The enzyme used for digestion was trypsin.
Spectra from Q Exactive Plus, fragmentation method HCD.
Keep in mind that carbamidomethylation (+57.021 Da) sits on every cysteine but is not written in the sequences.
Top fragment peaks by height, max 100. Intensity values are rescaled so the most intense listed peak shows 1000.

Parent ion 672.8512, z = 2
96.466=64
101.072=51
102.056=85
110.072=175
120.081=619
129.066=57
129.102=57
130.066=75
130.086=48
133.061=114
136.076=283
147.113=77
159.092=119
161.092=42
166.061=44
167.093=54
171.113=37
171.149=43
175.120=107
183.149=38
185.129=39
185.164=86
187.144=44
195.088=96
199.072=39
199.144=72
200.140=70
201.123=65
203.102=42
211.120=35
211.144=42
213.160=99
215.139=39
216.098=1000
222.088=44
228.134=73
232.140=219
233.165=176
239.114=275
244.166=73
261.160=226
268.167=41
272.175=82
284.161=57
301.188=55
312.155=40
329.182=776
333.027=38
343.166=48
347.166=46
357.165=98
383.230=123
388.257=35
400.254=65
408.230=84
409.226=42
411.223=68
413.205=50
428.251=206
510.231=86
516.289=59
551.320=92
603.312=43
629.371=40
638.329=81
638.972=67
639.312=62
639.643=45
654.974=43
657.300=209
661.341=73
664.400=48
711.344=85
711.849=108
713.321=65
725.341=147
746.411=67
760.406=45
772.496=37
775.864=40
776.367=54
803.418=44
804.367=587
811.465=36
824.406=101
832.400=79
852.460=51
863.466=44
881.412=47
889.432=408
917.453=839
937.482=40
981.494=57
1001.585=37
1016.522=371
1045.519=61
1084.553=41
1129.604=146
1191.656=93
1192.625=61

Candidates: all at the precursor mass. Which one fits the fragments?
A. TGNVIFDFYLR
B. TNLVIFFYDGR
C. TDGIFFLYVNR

It is B, TNLVIFFYDGR.

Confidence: 99%
Peak labels: imm(F) 120.08; imm(Y) 136.08; y1 175.12; int. LV-28 185.16; b2-17 199.07; int. NL-28 200.14; int. LV 213.16; b2 216.10; int. NL 228.13; y2 232.14; int. IF-28 233.17; int. IF 261.16; a3 301.19; b3-17 312.16; b3 329.18; y3 347.17; a4 400.25; int. IFF 408.23; b4-17 411.22; b4 428.25; y4 510.23; y5 657.30; y6 804.37; y7 917.45; y8 1016.52; y9 1129.60